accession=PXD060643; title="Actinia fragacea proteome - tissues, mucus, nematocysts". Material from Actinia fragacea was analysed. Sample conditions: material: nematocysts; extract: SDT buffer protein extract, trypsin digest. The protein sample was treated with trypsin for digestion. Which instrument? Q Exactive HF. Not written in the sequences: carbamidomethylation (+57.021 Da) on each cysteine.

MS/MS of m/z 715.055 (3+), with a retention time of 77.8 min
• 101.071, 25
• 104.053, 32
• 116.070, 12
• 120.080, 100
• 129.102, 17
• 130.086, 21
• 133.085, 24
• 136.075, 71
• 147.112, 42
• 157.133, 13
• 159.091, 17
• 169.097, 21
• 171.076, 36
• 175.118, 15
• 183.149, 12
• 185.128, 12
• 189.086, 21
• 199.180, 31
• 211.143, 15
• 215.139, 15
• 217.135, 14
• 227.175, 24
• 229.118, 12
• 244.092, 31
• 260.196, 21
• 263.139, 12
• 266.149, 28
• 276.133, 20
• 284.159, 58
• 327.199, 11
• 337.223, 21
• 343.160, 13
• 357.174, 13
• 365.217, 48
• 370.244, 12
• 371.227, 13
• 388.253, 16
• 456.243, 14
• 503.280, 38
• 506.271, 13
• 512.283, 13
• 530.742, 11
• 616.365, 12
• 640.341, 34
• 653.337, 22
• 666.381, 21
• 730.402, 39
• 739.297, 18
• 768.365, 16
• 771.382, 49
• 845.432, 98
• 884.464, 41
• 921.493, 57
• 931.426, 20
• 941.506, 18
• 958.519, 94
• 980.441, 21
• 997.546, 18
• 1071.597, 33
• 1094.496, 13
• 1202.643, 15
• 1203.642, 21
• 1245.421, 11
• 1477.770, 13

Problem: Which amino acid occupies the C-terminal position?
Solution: Lysine, written K.

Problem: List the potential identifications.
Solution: STLPPAVFQMLLDNLDQLK, probability 0.99

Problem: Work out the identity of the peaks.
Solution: imm F (120.08), y7+ (845.43), y8+ (958.52), b3-H2O+ (284.16), y16++ (921.49), internal-PPAV (365.22), y1+ (147.11), y6+ (730.40), y4+ (503.28), b2-H2O+ (171.08), internal-PPAVFQ (640.34), y9+ (1071.60), imm M (104.05), internal-LL-CO (199.18), internal-DQ (244.09), internal-PPA (266.15), imm Q (101.07), internal-LL (227.18), b7+ (666.38), b2+ (189.09), internal-PA (169.10), y10+ isotope (1203.64), y1-NH3+ (130.09), y2+ (260.20), internal-FQ (276.13), b9+ (941.51), y1-H2O+ (129.10), y3+ (388.25), internal-LP (211.14), internal-TL (215.14), y10+ (1202.64), internal-LLDN (456.24), internal-LDQ (357.17), internal-LDN (343.16), internal-PPAVF (512.28), y12+ (1477.77), y3-NH3+ (371.23), internal-LP-CO (183.15), y3-H2O+ (370.24), y5+ (616.37), internal-LD (229.12)

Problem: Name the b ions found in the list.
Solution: b2, b7 and b9.

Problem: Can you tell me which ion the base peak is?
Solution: For m/z 120.080, the assignment is imm F: the immonium ion of phenylalanine.

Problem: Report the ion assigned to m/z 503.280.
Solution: For m/z 503.280, the assignment is y4+: the last 4 residues (DQLK), charge 1+.

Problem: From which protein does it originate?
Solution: Mitochondrial import receptor subunit TOM20 homolog (LOC116288378, A0A6P8HEL8, Actinia tenebrosa), residues 117 to 135.